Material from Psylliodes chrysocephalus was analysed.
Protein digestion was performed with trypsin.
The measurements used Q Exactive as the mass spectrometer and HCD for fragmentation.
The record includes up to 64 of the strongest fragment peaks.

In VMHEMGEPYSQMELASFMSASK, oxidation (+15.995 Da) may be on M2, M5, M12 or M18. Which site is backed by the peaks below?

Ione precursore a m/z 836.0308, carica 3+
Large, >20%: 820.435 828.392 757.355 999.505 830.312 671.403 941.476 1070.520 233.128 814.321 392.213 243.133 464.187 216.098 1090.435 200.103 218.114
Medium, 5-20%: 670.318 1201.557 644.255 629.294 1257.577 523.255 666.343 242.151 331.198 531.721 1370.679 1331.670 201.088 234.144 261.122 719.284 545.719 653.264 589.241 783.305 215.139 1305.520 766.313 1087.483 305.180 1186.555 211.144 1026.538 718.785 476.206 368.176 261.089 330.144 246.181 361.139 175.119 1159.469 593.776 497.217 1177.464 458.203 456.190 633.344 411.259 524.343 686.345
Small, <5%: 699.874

Modification site M5, peptide VMHEM(ox)GEPYSQMELASFMSASK. The modification must be on M5, not on M2, to fit b3+ at 368.176 and b4+ at 497.217. b8++ at 464.187, b7+ at 830.312 and b9+ at 1090.435: consistent with M5, not with M12. Agreement with y7+ at 757.355, y8+ at 828.392 and b7+ at 830.312 is found for M5 but not for M18.

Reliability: 99%
Fragment assignments: 215.139 internal EL-CO | 216.098 internal SQ | 233.128 internal PY-CO | 234.144 y2+ | 243.133 internal EL | 261.089 internal ME | 261.122 internal PY | 305.180 y3+ | 368.176 b3+ | 392.213 y4+ | 464.187 b8++ | 497.217 b4+ | 523.255 y5+ | 545.719 b9++ | 589.241 b10++ | 644.255 b5+ | 653.264 b11++ | 670.318 y6+ | 718.785 b12++ | 719.284 b12++ isotope | 757.355 y7+ | 766.313 b7-CH4SO+ | 783.305 b13++ | 828.392 y8+ | 830.312 b7+ | 941.476 y9+ | 1070.520 y10+ | 1090.435 b9+ | 1177.464 b10+ | 1201.557 y11+ | 1305.520 b11+